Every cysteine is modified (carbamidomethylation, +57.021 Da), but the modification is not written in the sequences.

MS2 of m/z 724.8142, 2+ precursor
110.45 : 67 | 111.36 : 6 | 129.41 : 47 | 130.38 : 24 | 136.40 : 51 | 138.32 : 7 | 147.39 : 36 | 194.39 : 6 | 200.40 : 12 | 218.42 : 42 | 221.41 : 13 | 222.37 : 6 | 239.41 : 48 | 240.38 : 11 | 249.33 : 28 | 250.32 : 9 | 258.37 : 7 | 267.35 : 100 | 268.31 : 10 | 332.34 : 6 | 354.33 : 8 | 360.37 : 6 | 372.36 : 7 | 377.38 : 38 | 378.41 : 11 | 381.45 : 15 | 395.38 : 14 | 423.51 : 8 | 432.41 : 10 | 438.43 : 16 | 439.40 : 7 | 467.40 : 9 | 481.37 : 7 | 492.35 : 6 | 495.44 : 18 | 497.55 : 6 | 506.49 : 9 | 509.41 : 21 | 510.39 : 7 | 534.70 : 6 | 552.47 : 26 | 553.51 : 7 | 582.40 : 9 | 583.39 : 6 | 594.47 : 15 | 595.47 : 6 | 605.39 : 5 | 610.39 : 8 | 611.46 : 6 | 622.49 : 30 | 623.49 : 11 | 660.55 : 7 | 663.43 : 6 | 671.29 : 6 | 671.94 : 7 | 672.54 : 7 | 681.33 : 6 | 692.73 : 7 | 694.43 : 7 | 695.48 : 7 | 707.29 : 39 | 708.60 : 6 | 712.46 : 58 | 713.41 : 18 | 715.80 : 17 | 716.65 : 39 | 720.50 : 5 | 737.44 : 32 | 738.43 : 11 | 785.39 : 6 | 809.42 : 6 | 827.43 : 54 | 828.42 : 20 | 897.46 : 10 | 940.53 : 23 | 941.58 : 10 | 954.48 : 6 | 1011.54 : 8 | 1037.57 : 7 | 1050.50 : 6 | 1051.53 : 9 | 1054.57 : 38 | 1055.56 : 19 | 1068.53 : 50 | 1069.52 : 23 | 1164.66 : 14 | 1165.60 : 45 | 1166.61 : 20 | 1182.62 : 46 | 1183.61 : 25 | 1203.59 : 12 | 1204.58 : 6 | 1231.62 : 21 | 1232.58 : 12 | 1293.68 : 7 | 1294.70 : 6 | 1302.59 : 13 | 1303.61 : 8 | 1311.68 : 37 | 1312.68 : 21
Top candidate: HEQNIDCGGGYAK [secure, 99%]
Mods: only the fixed ones | Molecular formula: C59H89N19O22S | Theoretical neutral mass: 1447.6150 Da | Precursor mass error: -0.8 ppm | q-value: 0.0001 | Source protein: Calreticulin (A0A913X949) | Residues: 98-110 | Precursor neutral mass: 1447.614 Da | Residues whose order the peaks leave open: none
Peaks accounted for: 267.35 [b2], 712.46 [y7], 827.43 [y8], 1068.53 [b10], 1182.62 [y11], 1165.60 [y11-NH3], 218.42 [y2], 1054.57 [y10], 1311.68 [y12], 147.39 [y1], 737.44 [b6], 622.49 [b5], 249.33 [b2-H2O], 552.47 [y6], 1183.61 [y11 isotope], 940.53 [y9], 1069.52 [b10 isotope], 1312.68 [y12 isotope], 1231.62 [b11], 509.41 [b4], 1166.61 [y11-NH3 isotope], 828.42 [y8 isotope], 1055.56 [y10 isotope], 495.44 [y5], 713.41 [y7 isotope], 715.80 [precursor-H2O++], 438.43 [y4], 594.47 [a5], 381.45 [y3], 395.38 [b3], 1164.66 [y11-H2O], 1302.59 [b12], 1203.59 [a11], 1232.58 [b11 isotope], 738.43 [b6 isotope], 623.49 [b5 isotope], 941.58 [y9 isotope], 897.46 [b7], 506.49 [b9++], 1051.53 [b10-NH3], 1011.54 [b9], 1303.61 [b12 isotope], 1037.57 [y10-NH3], 553.51 [y6 isotope], 510.39 [b4 isotope], 1293.68 [y12-H2O], 694.43 [y7-H2O], 481.37 [a4], 1050.50 [b10-H2O], 954.48 [b8], 492.35 [b4-NH3], 809.42 [y8-H2O], 605.39 [b5-NH3], 720.50 [b6-NH3]

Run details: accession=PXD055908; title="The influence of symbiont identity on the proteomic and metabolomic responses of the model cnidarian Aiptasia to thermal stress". The sample comes from Exaiptasia diaphana. The sample: material: host tissue fraction (symbionts removed). Protease for the digest: trypsin. The instrument in this experiment was Orbitrap Fusion Lumos; ions were fragmented by HCD. MS2 resolution: low (0.5 m/z tolerance).